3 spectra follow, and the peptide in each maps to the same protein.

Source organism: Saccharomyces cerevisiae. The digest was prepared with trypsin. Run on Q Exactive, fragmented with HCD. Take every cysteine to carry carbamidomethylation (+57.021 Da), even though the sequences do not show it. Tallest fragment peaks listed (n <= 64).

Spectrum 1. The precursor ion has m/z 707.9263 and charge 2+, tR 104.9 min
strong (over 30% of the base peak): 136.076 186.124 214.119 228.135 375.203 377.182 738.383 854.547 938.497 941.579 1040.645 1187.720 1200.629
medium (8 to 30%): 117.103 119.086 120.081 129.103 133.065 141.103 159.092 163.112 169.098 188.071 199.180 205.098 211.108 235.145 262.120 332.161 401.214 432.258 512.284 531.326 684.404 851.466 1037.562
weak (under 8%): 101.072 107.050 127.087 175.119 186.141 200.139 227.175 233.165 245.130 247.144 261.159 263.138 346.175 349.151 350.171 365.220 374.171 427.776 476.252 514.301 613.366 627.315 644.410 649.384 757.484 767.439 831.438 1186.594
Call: VQFVSPLIVVTGR
Probability correct: 99%
Ion assignments: {"101.072": "immonium Q", "120.081": "immonium F", "175.119": "y1", "199.180": "int. LI-28", "200.139": "a2", "211.108": "b2-17", "227.175": "int. LI", "228.135": "b2", "247.144": "int. FV", "375.203": "b3", "427.776": "y8^2+", "432.258": "y4", "514.301": "y5-17", "531.326": "y5", "644.410": "y6", "649.384": "y12-18^2+", "854.547": "y8", "941.579": "y9", "1040.645": "y10", "1187.720": "y11"}
Apparently also in the isolation window: NVYVSLPEFAFK/2 at m/z 707.38, with b2 214.119, y3 365.220, b3 377.182, b4 476.252, y4 512.284, y6 738.383, y7 851.466, y8 938.497, y9 1037.562, y10 1200.629

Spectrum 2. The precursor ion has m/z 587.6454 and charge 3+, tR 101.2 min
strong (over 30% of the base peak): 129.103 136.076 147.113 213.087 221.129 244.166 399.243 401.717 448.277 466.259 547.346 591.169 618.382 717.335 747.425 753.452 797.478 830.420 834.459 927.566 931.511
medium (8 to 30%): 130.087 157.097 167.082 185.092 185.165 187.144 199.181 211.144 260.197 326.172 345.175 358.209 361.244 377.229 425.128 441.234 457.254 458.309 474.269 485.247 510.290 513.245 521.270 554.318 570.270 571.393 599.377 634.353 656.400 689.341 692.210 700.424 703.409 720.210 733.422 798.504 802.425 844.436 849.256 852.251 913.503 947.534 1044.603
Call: LDFHGFLPSEAVSTLK
Probability correct: 99%
Ion assignments: {"129.103": "y1-18", "130.087": "y1-17", "147.113": "y1", "260.197": "y2", "361.244": "y3", "448.277": "y4", "457.254": "y9-18^2+", "466.259": "y9^2+", "513.245": "b4", "547.346": "y5", "570.270": "b5", "618.382": "y6", "689.341": "a6", "717.335": "b6", "747.425": "y7", "802.425": "a7", "830.420": "b7", "834.459": "y8", "913.503": "y9-18", "931.511": "y9", "1044.603": "y10"}

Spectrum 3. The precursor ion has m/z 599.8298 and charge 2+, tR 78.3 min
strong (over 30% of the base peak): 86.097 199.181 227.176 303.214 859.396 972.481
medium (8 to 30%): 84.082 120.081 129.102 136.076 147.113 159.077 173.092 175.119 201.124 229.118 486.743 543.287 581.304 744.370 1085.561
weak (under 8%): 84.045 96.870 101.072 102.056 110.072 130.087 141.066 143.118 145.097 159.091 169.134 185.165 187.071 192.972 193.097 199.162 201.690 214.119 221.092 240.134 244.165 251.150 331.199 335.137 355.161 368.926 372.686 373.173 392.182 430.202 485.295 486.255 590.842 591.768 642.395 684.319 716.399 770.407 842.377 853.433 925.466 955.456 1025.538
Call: IILDYYDKR
Probability correct: 99%
Ion assignments: {"84.082": "immonium K-17", "86.097": "immonium L/I", "136.076": "immonium Y", "175.119": "y1", "199.181": "a2", "201.124": "int. LD-28", "227.176": "b2", "229.118": "int. LD", "303.214": "y2", "372.686": "y5^2+", "392.182": "int. LDY", "430.202": "y6^2+", "486.743": "y7^2+", "543.287": "y8^2+", "581.304": "y4", "744.370": "y5", "842.377": "y6-17", "859.396": "y6", "955.456": "y7-17", "972.481": "y7", "1085.561": "y8"}

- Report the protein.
  Endonuclease CUE2 (CUE2, P36075).

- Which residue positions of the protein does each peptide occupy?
  IILDYYDKR (161-169), LDFHGFLPSEAVSTLK (347-362), VQFVSPLIVVTGR (390-402).

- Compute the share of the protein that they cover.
  38 out of 443 residues (9%).